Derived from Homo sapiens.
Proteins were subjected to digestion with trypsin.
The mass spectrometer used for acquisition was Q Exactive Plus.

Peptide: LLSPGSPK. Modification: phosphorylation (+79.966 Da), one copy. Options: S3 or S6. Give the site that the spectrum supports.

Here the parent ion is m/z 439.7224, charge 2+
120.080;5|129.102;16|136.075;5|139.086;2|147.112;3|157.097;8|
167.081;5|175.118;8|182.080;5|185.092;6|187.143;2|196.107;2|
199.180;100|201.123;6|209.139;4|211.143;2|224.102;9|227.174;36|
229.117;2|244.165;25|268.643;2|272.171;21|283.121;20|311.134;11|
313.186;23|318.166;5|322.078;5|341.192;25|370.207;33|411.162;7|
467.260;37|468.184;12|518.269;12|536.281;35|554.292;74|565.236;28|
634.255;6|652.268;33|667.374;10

Checked against y5++ at 283.121, y4 at 468.184 and y5 at 565.236: S6 fits, no fit for S3. LLSPGS[+79.9663]PK, with S6 as the site.

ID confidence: 0.99
Peak labels: 129.102: y1-H2O | 147.112: y1 | 157.097: int SP-CO | 167.081: int SP-H2O | 185.092: int SP | 199.180: a2 | 201.123: int LS | 227.174: b2 | 244.165: y2 | 283.121: y5++ | 313.186: y3-H3PO4 | 322.078: int PGS[+79.9663] | 370.207: y4-H3PO4 | 411.162: y3 | 467.260: y5-H3PO4 | 468.184: y4 | 554.292: y6-H3PO4 | 565.236: y5 | 634.255: y6-H2O | 652.268: y6 | 667.374: y7-H3PO4